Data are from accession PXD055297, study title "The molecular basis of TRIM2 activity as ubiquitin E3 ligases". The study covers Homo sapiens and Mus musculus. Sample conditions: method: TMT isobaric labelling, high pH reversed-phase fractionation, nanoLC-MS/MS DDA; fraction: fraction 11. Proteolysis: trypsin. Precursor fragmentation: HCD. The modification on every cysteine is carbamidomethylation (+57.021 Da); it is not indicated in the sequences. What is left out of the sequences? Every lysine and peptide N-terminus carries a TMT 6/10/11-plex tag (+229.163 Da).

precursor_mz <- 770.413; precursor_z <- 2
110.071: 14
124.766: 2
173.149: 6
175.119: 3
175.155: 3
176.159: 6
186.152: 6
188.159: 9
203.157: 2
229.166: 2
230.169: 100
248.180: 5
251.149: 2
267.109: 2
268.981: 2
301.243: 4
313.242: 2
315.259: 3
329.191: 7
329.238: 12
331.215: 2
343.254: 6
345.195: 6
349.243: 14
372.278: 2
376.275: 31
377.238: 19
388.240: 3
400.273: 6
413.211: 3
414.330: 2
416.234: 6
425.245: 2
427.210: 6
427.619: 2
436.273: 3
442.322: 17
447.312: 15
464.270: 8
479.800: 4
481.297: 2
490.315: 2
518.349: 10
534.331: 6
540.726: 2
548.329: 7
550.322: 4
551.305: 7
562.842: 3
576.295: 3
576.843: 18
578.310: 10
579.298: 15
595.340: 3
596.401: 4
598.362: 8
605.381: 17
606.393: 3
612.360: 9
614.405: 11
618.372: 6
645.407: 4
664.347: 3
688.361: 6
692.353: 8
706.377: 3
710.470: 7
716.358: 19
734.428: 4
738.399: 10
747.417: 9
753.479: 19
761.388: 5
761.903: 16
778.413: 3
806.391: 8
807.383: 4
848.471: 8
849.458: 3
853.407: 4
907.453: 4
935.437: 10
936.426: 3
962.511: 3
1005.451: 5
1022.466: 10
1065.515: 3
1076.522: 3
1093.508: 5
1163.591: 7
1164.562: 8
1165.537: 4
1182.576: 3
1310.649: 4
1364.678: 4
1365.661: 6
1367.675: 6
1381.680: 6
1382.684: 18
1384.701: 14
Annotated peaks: tag ion (230.17) | a1 (349.24) | y1 (376.28) | b1 (377.24) | a2 (436.27) | y2 (447.31) | b2 (464.27) | y3 (518.35) | a3 (550.32) | b3 (578.31) | y4 (605.38) | b4 (692.35) | y5 (734.43) | precursor-NH3^2+ (761.90) | b5 (806.39) | y6 (848.47) | b6 (935.44) | y7 (962.51) | b7-NH3 (1005.45) | b7 (1022.47) | a8 (1065.52) | b8 (1093.51) | y9 (1163.59) | b9 (1164.56)
Peptide call: FSNNNESAAK
Certainty: secure, 99%
Modified residues: only the fixed ones
Elemental formula: C60[13C]8H108N16[15N]2O22
Monoisotopic mass: 1538.8095 Da
Order not fixed by the main ion series: none